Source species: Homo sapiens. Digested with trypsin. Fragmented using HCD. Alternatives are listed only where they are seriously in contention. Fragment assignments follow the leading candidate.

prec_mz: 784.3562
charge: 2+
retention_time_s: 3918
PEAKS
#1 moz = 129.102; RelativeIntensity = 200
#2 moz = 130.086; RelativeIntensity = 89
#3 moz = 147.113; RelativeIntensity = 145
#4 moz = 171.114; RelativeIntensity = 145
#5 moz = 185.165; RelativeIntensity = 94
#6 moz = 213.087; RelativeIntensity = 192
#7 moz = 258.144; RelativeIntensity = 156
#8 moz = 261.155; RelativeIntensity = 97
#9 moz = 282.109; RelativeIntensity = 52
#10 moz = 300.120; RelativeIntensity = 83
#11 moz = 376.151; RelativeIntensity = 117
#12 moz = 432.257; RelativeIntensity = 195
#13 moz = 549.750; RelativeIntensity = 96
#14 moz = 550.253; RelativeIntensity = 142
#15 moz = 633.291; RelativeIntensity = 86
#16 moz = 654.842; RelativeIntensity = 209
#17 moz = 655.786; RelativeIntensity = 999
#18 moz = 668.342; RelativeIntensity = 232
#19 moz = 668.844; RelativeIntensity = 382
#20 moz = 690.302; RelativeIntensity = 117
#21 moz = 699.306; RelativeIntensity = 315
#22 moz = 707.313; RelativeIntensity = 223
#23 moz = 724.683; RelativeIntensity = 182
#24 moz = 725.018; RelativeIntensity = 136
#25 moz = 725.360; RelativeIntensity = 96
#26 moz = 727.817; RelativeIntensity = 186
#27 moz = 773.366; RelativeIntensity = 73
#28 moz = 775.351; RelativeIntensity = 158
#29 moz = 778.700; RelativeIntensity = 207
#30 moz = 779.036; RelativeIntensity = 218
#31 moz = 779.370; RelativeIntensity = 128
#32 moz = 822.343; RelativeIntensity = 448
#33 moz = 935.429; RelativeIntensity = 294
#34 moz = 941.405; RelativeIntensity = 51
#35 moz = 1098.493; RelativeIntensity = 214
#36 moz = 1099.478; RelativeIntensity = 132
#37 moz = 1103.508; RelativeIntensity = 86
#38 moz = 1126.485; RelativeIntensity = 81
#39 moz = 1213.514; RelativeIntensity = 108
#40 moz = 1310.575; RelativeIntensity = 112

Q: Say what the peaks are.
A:
y1	147.113
y3	432.257
y5	707.313
y6	822.343
y7	935.429
y8	1098.493
y8 2+	549.750
y9	1213.514
y10	1310.575
y10 2+	655.786
y11 2+	699.306
y12 2+	727.817
b2	171.114
b3	258.144
b6	633.291
y1-H2O	129.102
y1-NH3	130.086
y11-H2O 2+	690.302
parent-H2O 2+	775.351
PD internal	213.087
SPD-H2O internal	282.109
SPD internal	300.120
PDY internal	376.151

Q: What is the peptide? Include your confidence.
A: LGSPDYIDC[Carbamidomethyl]DREK
P(correct): 99%